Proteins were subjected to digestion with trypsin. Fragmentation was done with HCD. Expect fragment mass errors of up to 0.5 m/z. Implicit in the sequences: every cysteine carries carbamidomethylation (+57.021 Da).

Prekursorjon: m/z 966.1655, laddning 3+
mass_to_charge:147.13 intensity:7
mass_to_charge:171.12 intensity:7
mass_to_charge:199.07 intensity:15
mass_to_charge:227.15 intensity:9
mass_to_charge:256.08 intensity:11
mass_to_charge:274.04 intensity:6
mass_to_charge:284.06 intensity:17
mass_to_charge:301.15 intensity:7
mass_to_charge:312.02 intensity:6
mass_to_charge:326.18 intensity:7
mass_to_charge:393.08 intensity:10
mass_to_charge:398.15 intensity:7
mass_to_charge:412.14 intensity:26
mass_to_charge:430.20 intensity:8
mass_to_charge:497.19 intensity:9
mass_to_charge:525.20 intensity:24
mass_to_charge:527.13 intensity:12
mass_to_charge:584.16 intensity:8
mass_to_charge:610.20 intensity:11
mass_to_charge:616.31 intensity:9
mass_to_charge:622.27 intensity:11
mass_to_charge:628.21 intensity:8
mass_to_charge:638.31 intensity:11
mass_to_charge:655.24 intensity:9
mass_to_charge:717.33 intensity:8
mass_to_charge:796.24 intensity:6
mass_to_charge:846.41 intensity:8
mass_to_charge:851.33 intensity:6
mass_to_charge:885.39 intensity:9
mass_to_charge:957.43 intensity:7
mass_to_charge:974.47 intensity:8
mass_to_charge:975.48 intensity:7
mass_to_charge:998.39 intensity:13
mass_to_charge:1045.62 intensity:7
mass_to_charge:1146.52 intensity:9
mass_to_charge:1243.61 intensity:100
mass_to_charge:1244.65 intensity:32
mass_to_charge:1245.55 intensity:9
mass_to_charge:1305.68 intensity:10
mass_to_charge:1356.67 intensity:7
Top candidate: DTGFYAFTLPADQIIPTAQETWLGLK, probability 0.99
Modified residues: none
Chemical formula: C136H202N30O40
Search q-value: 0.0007
Observed mass: 2895.475 Da
Order not shown by the fragments: D1-G3, F4-Y5, F7-I14, L23-L25
Explained peaks:
mass_to_charge:147.13 intensity:7 ann:y1
mass_to_charge:171.12 intensity:7 ann:none
mass_to_charge:199.07 intensity:15 ann:b2-H2O
mass_to_charge:227.15 intensity:9 ann:none
mass_to_charge:256.08 intensity:11 ann:b3-H2O
mass_to_charge:274.04 intensity:6 ann:b3
mass_to_charge:284.06 intensity:17 ann:none
mass_to_charge:301.15 intensity:7 ann:none
mass_to_charge:312.02 intensity:6 ann:none
mass_to_charge:326.18 intensity:7 ann:none
mass_to_charge:393.08 intensity:10 ann:a4
mass_to_charge:398.15 intensity:7 ann:none
mass_to_charge:412.14 intensity:26 ann:y4-H2O
mass_to_charge:430.20 intensity:8 ann:y4
mass_to_charge:497.19 intensity:9 ann:none
mass_to_charge:525.20 intensity:24 ann:none
mass_to_charge:527.13 intensity:12 ann:none
mass_to_charge:584.16 intensity:8 ann:b5
mass_to_charge:610.20 intensity:11 ann:none
mass_to_charge:616.31 intensity:9 ann:y5
mass_to_charge:622.27 intensity:11 ann:y11++
mass_to_charge:628.21 intensity:8 ann:none
mass_to_charge:638.31 intensity:11 ann:none
mass_to_charge:655.24 intensity:9 ann:b6
mass_to_charge:717.33 intensity:8 ann:y6
mass_to_charge:796.24 intensity:6 ann:none
mass_to_charge:846.41 intensity:8 ann:y7
mass_to_charge:851.33 intensity:6 ann:none
mass_to_charge:885.39 intensity:9 ann:b8-H2O
mass_to_charge:957.43 intensity:7 ann:y8-NH3
mass_to_charge:974.47 intensity:8 ann:y8
mass_to_charge:975.48 intensity:7 ann:none
mass_to_charge:998.39 intensity:13 ann:b9-H2O
mass_to_charge:1045.62 intensity:7 ann:y9
mass_to_charge:1146.52 intensity:9 ann:y10
mass_to_charge:1243.61 intensity:100 ann:y11
mass_to_charge:1244.65 intensity:32 ann:y11 isotope
mass_to_charge:1245.55 intensity:9 ann:none
mass_to_charge:1305.68 intensity:10 ann:none
mass_to_charge:1356.67 intensity:7 ann:y12